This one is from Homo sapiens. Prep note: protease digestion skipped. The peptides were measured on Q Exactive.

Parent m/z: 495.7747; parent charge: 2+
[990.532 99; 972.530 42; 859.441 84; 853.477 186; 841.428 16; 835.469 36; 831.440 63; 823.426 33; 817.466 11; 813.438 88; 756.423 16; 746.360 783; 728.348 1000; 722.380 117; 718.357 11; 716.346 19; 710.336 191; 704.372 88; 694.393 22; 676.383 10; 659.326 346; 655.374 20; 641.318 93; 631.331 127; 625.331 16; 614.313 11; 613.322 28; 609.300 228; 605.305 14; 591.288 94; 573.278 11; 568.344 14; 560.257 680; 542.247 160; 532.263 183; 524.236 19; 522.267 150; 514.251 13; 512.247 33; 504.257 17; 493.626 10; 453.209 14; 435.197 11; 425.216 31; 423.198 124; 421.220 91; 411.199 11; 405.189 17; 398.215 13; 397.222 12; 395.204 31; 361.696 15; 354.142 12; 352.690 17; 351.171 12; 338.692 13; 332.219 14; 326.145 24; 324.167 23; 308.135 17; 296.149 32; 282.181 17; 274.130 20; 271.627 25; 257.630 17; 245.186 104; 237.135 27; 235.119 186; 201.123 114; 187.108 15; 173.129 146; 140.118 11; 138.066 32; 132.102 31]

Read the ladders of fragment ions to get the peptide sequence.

Precursor at m/z 495.7747 and 2+, hence neutral mass 989.535 Da.

The y ions, taken from the C-terminus, build up from water plus a proton (19.018):
y1 132.102: +113.084 = L/I
y2 245.186: +113.084 = L/I
y3 332.219: +87.033 = S
y5 568.344: +236.125 = perhaps H + V (order unknown)
y6 655.374: +87.030 = S
y7 756.423: +101.049 = T
y8 853.477: +97.054 = P
Beyond the last y ion, up to the whole peptide (MH+): 137.07 = H

b ladder, read from the N-terminal end, beginning with a proton (1.007):
b2 235.119: +234.112 = perhaps A + Y, or F + S, or H + P (order unknown)
b4 423.198: +188.079 = perhaps G + M, or S + T (order unknown)
b5 560.257: +137.059 = H
b6 659.326: +99.069 = V
b7 746.360: +87.034 = S
b8 859.441: +113.081 = L/I
Subtract the last b ion from the whole peptide (MH+, less water): 113.09 = L/I

The peptide that matches is HPTSHVSLL, with a calculated mass of 989.529 Da. The ladders do not distinguish L from I.

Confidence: 99%
Explained peaks: 132.10 = y1+ | 173.13 = internal SL-CO | 187.11 = internal VS | 201.12 = internal SL | 235.12 = b2+ | 237.14 = internal HV | 245.19 = y2+ | 271.63 = b5-H2O++ | 308.14 = internal TSH-H2O | 324.17 = internal SHV | 326.15 = internal TSH | 332.22 = y3+ | 395.20 = a4+ | 405.19 = b4-H2O+ | 411.20 = internal SHVS | 421.22 = b8-H2O++ | 423.20 = b4+ | 425.22 = internal TSHV | 522.27 = internal PTSHV | 532.26 = a5+ | 542.25 = b5-H2O+ | 560.26 = b5+ | 568.34 = y5+ | 609.30 = internal PTSHVS | 631.33 = a6+ | 641.32 = b6-H2O+ | 655.37 = y6+ | 659.33 = b6+ | 718.36 = a7+ | 728.35 = b7-H2O+ | 746.36 = b7+ | 756.42 = y7+ | 835.47 = y8-H2O+ | 841.43 = b8-H2O+ | 853.48 = y8+ | 859.44 = b8+ | 990.53 = prec+